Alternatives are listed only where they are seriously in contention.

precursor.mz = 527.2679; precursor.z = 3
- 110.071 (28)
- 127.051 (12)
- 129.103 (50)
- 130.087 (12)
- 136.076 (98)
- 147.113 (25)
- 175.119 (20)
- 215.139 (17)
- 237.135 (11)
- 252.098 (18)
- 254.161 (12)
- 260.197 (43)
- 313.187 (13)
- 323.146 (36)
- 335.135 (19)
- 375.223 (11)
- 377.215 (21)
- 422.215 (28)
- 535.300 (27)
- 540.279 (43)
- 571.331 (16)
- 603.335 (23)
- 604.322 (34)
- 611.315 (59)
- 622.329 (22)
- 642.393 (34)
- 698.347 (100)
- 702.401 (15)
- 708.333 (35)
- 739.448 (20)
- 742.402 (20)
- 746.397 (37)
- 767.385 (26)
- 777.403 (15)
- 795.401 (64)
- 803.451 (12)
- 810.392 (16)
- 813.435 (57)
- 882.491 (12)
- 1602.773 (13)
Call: NAHVLSYPSAYTTR
How sure: very high
Modifications: none
Molecular formula: C70H106N20O22
Precursor error: +1.8 ppm
Explained intensity: 52%
Cleavages seen: 10 of 13
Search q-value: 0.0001
Neutral mass: 1578.782 Da
Order not fixed by the main ion series: N1-H3
Explained peaks: 175.119 is y1 | 377.215 is y3 | 540.279 is y4 | 611.315 is y5 | 698.347 is y6 | 795.401 is y7 | 323.146 is b3 | 422.215 is b4 | 535.300 is b5 | 622.329 is b6 | 604.322 is b6-H2O | 767.385 is b7-H2O | 237.135 is internal-HV | 110.071 is immonium H | 136.076 is immonium Y

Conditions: Sample species: Schistosoma mansoni. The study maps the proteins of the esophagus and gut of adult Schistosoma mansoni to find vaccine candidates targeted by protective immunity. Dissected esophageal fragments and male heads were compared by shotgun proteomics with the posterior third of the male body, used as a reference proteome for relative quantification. Recorded for this sample: material: esophageal fragment; time: adult, 45 days after mouse infection. Proteins were subjected to digestion with trypsin.